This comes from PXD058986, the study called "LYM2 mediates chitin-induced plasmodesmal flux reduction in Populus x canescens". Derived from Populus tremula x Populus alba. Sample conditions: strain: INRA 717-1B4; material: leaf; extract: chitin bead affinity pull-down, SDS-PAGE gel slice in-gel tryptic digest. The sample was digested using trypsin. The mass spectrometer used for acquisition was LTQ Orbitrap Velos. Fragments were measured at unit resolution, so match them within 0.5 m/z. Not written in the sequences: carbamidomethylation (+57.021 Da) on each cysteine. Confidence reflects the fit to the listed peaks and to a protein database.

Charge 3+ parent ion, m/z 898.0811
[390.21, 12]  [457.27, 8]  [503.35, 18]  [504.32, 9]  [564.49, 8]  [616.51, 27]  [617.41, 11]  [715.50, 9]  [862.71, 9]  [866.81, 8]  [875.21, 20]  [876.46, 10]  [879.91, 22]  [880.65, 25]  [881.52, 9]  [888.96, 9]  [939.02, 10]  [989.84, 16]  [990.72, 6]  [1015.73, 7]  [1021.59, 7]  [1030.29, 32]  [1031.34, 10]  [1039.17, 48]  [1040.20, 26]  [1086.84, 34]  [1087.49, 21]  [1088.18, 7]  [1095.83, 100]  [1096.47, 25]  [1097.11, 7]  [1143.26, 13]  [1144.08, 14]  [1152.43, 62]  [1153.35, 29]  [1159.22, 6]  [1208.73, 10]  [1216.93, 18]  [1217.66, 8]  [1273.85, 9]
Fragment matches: 390.21 y3, 503.35 y4, 564.49 b10++, 616.51 y5, 617.41 y5 13C, 715.50 y6, 875.21 b15++, 939.02 b16++, 989.84 b17++, 1030.29 b18-H2O++, 1039.17 b18++, 1086.84 b19-H2O++, 1095.83 b19++, 1143.26 b20-H2O++, 1152.43 b20++, 1216.93 b21++, 1273.85 b22++
What it could be:
1. HEEDPTFSALDEDDFQTVIIENK, 90%
Theoretical neutral mass: 2691.2188 Da
Precursor error: +1.0 ppm
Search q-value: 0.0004
Precursor neutral mass: 2691.221 Da
Stretches of unproven order: H1-L10, D11-F15